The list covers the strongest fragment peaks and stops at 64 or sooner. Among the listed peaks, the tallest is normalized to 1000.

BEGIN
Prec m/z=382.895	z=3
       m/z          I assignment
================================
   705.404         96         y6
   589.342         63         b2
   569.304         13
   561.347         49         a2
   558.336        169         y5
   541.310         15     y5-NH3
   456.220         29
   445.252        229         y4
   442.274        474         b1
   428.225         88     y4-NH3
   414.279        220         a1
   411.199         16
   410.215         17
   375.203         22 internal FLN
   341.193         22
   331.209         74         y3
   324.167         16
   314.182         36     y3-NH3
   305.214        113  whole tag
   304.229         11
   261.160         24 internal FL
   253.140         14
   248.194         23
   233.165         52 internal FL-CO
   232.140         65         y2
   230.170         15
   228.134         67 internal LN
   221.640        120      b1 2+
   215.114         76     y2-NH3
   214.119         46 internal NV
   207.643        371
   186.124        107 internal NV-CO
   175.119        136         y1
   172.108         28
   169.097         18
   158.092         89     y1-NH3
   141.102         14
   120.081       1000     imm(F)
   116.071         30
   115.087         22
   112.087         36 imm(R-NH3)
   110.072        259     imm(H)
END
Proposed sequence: [TMTpro]-HFLNVGR, very high, 99%
Chemical formula: C46[13C]7H84N14[15N]2O12 | Monoisotopic mass: 1145.6630 Da | Explained intensity: 85% | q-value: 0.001 | Neutral mass: 1145.663 Da | Residues whose order the peaks leave open: none

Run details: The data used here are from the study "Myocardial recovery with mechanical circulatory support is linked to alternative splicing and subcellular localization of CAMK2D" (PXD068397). The sample analysed here came from Homo sapiens. The study seeks molecular signatures of myocardial recovery (reverse remodeling) after left ventricular assist device support in heart failure. Paired pre- and post-LVAD myocardial samples from responders and non-responders, plus non-failing control hearts, were profiled by RNA-seq and TMT proteomics and phosphoproteomics, with follow-up in rodent cardiomyocytes and engineered heart tissues. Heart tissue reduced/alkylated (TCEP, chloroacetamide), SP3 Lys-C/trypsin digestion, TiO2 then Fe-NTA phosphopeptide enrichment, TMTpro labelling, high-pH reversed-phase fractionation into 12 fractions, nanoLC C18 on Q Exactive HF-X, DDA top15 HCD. The digesting enzyme was trypsin. Recorded on Q Exactive HF-X. Fragment peaks have been charge-reduced to 1+ wherever their charge could be determined.